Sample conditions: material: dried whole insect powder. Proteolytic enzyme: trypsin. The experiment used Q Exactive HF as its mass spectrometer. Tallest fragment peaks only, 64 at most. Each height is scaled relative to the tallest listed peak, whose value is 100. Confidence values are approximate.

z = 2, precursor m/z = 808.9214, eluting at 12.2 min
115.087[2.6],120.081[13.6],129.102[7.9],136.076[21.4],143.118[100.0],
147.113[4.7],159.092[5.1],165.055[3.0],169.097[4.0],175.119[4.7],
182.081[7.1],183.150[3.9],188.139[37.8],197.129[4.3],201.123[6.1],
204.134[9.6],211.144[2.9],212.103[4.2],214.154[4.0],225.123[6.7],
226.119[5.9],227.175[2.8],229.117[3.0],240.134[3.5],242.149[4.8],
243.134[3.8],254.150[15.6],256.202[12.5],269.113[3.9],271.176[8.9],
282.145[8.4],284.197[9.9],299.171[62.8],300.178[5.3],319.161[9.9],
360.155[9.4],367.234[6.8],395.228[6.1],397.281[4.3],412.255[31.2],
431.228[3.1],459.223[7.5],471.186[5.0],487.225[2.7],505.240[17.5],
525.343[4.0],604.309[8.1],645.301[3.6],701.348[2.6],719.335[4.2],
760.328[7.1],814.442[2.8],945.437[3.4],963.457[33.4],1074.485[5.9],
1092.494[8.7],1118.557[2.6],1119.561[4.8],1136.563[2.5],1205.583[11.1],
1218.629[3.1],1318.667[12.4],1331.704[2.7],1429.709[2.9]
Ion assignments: 120.081 = imm. F | 129.102 = y1-18 | 143.118 = a1 | 147.113 = y1 | 159.092 = imm. W | 204.134 = y2 | 214.154 = int(QL-28) | 225.123 = int(LE-18) | 227.175 = int(LL) | 242.149 = int(QL) | 243.134 = int(LE) | 271.176 = a2 | 282.145 = b2-17 | 299.171 = b2 | 319.161 = y3 | 360.155 = int(PFD) | 395.228 = b3-17 | 412.255 = b3 | 459.223 = int(PFDV) | 487.225 = y4-18 | 505.240 = y4 | 525.343 = b4 | 604.309 = y5 | 645.301 = int(PFDVW) | 719.335 = y6 | 760.328 = int(PFDVWD) | 945.437 = y8-18 | 963.457 = y8 | 1074.485 = y9-18 | 1092.494 = y9 | 1205.583 = y10 | 1318.667 = y11 | 1429.709 = y12-17
Ranked matches:
- (+57.02)-LQLLEPFDVWDGK - leaning